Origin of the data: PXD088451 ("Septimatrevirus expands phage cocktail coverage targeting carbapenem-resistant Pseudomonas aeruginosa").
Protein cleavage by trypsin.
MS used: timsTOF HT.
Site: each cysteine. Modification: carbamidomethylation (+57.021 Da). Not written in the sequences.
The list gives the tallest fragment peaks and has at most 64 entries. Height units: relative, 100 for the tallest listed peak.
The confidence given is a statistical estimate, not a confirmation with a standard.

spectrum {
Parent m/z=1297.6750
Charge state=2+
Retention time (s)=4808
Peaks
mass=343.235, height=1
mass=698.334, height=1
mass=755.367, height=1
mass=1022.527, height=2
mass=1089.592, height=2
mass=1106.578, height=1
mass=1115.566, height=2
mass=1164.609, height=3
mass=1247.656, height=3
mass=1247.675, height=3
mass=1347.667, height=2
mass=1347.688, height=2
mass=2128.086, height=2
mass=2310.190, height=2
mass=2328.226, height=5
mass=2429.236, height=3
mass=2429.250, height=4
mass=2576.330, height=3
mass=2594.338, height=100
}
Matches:
1. LTKPAGSTAYVSAPIDGPLGSGSTVTF (prob. 0.90)
Modified residues: none
Molecular formula: C116H184N28O39
Intensity explained: 91%
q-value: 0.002
From protein: Uncharacterized protein (A0A6M4B741)
Position in protein: 247-273
Cleavage: one end was not made by the enzyme
Order not fixed by the main ion series: L1-K3, P4-V11, S12-A13, P14-D16, G17-L19, S21-S23, T24-V25
Peak assignments:
y7: 698.33
y8: 755.37
y11: 1022.53
y14: 1347.69
b3: 343.24
b11: 1089.59
b13: 1247.66
b23: 2128.09
b25: 2328.23
b25++: 1164.61
b26: 2429.25
b24-NH3++: 1106.58
b25-H2O: 2310.19
precursor: 2594.34